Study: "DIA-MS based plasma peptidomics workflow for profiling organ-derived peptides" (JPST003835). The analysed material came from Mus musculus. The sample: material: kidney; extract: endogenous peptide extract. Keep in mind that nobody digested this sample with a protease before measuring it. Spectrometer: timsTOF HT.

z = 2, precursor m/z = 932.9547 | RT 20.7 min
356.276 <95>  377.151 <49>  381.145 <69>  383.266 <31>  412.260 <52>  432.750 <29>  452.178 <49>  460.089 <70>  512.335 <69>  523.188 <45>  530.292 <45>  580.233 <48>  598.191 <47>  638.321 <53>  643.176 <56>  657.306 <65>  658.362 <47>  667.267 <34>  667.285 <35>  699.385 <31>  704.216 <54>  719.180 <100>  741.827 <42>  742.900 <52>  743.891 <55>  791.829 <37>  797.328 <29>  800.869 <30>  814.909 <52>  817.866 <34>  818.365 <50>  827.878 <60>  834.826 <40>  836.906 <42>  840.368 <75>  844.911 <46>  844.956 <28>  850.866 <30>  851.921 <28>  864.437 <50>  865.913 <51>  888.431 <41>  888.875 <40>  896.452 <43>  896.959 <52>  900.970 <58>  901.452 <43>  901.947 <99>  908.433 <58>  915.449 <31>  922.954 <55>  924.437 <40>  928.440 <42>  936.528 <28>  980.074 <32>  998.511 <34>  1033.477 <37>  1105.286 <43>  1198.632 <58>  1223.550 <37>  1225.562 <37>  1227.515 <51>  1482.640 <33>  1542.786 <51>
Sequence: VIGLQMGTNRGASQAGM[Oxidation]TG (confidence 90%)
Modifications: oxidation on M17 | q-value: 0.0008 | From protein: Transgelin-2 (Tagln2, Q9WVA4) | Location: 173-191 | Protein's organism: Mus musculus | Order not shown by the fragments: V1-L4, Q5-M6, T8-A12, G16-M17, T18-G19
Ion assignments:
356.276 <95>(n/a)  377.151 <49>(int. AGM[Oxidation]T)  381.145 <69>(y4)  383.266 <31>(b4)  412.260 <52>(n/a)  432.750 <29>(n/a)  452.178 <49>(y5)  460.089 <70>(n/a)  512.335 <69>(n/a)  523.188 <45>(n/a)  530.292 <45>(n/a)  580.233 <48>(y6)  598.191 <47>(n/a)  638.321 <53>(n/a)  643.176 <56>(n/a)  657.306 <65>(n/a)  658.362 <47>(n/a)  667.267 <34>(y7)  667.285 <35>(n/a)  699.385 <31>(b7)  704.216 <54>(n/a)  719.180 <100>(n/a)  741.827 <42>(y15^2)  742.900 <52>(b15^2)  743.891 <55>(n/a)  791.829 <37>(n/a)  797.328 <29>(n/a)  800.869 <30>(n/a)  814.909 <52>(n/a)  817.866 <34>(y17-H2O^2)  818.365 <50>(y17-NH3^2)  827.878 <60>(n/a)  834.826 <40>(n/a)  836.906 <42>(n/a)  840.368 <75>(n/a)  844.911 <46>(b17^2)  844.956 <28>(n/a)  850.866 <30>(n/a)  851.921 <28>(n/a)  864.437 <50>(n/a)  865.913 <51>(n/a)  888.431 <41>(n/a)  888.875 <40>(n/a)  896.452 <43>(b9-H2O)  896.959 <52>(n/a)  900.970 <58>(n/a)  901.452 <43>(n/a)  901.947 <99>(n/a)  908.433 <58>(n/a)  915.449 <31>(n/a)  922.954 <55>(n/a)  924.437 <40>(precursor-NH3^2)  928.440 <42>(n/a)  936.528 <28>(n/a)  980.074 <32>(n/a)  998.511 <34>(n/a)  1033.477 <37>(n/a)  1105.286 <43>(n/a)  1198.632 <58>(b12)  1223.550 <37>(y13)  1225.562 <37>(n/a)  1227.515 <51>(n/a)  1482.640 <33>(y15)  1542.786 <51>(n/a)